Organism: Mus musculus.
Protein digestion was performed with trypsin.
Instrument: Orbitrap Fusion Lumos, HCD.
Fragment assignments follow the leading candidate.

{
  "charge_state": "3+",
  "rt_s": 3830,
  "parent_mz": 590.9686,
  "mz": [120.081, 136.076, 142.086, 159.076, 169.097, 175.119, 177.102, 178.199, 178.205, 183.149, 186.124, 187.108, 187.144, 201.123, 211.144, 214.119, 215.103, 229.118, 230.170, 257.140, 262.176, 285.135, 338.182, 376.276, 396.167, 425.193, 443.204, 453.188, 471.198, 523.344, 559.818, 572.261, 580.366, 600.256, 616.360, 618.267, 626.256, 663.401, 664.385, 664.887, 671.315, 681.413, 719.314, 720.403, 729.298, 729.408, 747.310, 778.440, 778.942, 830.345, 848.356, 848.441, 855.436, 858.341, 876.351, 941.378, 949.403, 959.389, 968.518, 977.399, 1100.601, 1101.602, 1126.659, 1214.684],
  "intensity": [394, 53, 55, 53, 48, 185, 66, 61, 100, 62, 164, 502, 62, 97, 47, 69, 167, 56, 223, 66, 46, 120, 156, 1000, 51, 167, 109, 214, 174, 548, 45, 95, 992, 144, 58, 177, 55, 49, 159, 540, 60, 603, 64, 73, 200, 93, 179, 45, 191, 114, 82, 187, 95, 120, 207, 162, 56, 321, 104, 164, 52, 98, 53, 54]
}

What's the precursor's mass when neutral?
Evaluating 3 × (m/z − 1.00728) gives 1769.884 Da.

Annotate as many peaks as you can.
y1 +K(tmt) at 376.276, y2 +F at 523.344, y2++ at 262.176, y3 +G at 580.366, y4 +T at 681.413, b4 at 471.198, b5 +F at 618.267, b6 +E at 747.310, b7 +E at 876.351, b8 +T at 977.399, y4-H2O at 663.401, y4-NH3 at 664.385, b4-H2O at 453.188, b5-H2O at 600.256, b6-H2O at 729.298, b7-H2O at 858.341, b8-H2O at 959.389, a2 at 159.076, a4 at 443.204, a6 at 719.314, a7 at 848.356, a8 at 949.403, FH-CO internal at 257.140, FH internal at 285.135, immonium F at 120.081, whole tag at 230.170

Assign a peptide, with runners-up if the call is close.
{"EGFHFEETLTGFK(tmt)": "99%"}

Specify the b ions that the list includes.
b4, b5, b6, b7 and b8.

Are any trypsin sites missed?
None were missed.